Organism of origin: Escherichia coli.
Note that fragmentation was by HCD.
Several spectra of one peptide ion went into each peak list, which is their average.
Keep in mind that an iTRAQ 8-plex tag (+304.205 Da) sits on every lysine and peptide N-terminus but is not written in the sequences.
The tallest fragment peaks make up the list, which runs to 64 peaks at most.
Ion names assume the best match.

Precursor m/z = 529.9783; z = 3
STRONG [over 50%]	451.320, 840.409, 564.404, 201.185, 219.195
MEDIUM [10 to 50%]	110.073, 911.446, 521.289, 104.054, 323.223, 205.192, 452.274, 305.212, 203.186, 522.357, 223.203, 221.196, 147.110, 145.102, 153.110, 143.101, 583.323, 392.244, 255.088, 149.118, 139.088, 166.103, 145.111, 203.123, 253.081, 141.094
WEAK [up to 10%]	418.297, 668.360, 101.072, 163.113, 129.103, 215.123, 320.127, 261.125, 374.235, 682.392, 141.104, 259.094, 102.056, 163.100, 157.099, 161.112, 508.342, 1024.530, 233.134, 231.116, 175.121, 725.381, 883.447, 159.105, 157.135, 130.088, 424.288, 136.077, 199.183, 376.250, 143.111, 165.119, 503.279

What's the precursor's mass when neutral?
The neutral mass is 1586.913 Da, from (m/z − 1.00728) × 3.

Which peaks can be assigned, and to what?
451.320,y1 +K
564.404,y2 +I
392.244,b1 +S
521.289,b2 +E
668.360,b3 +F
725.381,b4 +G
840.409,b5 +D
911.446,b6 +A
1024.530,b7 +I
452.274,y6-NH3++
503.279,b2-H2O
883.447,a6
320.127,internal FGD
102.056,imm(E)
305.212,whole tag

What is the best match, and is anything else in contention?
  SEFGDAIIK, confident, 99%

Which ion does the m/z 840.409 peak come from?
m/z: 840.409 | Ion: b5 | Description: the first 5 residues (SEFGD), charge 1+

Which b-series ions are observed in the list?
b1, b2, b3, b4, b5, b6 and b7.